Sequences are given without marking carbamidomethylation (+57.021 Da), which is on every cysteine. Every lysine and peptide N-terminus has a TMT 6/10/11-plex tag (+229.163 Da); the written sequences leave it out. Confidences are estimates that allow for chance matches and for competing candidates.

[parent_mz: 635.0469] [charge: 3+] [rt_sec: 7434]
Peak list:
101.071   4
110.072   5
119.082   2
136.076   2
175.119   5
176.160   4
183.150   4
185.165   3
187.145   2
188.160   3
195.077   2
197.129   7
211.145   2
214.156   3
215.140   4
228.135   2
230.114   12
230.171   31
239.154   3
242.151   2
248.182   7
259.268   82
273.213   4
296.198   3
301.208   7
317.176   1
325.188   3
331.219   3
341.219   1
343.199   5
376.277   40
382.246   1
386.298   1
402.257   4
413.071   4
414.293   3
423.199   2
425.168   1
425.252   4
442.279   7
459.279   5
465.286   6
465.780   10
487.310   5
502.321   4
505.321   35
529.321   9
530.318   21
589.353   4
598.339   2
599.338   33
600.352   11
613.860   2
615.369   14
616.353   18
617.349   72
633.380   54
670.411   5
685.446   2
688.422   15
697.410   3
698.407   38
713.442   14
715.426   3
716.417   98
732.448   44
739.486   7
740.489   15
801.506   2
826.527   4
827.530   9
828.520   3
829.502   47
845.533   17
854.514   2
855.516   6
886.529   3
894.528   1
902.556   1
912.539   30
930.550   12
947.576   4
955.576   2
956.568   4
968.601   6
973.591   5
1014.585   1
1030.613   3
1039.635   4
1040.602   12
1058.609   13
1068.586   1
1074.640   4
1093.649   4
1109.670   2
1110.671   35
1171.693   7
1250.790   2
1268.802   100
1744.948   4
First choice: TAGASVLTQLVQEK (confidence 0.99)
Mods: only the fixed ones
Formula: C78[13C]8H149N19[15N]2O26
Theoretical neutral mass: 1902.1192 Da
Intensity explained: 64%
Cleavages seen: 13 of 13
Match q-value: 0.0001
Neutral mass: 1902.119 Da
Fragment matches:
101.07  Imm-Q
187.15  LT-CO internal
197.13  LT-H2O internal
214.16  QL-CO internal
215.14  LT internal
228.14  VQ internal
230.11  TQ internal
230.17  tag ion
242.15  QL internal
325.19  LTQ-H2O internal
331.22  b1
341.22  QLV internal
343.20  LTQ internal
376.28  y1
402.26  b2
459.28  b3
487.31  y2-H2O
502.32  a4
505.32  y2
530.32  b4
589.35  a5
599.34  b5-H2O
615.37  y3-H2O
616.35  y3-NH3
617.35  b5
633.38  y3
688.42  a6
698.41  b6-H2O
715.43  y4-NH3
716.42  b6
732.45  y4
801.51  a7
827.53  y5-H2O
829.50  b7
845.53  y5
902.56  a8
912.54  b8-H2O
930.55  b8
955.58  y6-H2O
956.57  y6-NH3
973.59  y6
1030.61  a9
1040.60  b9-H2O
1058.61  b9
1074.64  y7
1171.69  b10

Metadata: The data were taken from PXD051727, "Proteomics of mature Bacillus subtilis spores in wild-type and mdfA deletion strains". The biological material was derived from Bacillus subtilis PY79. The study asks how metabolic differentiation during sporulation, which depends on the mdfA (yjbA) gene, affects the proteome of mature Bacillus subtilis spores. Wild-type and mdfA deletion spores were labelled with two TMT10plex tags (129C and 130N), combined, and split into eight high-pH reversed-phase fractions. Recorded for this sample: strain: PY79; material: mature spores; extract: high pH reversed-phase peptide fraction; fraction: 6. Enzyme: trypsin. Run on Orbitrap Fusion.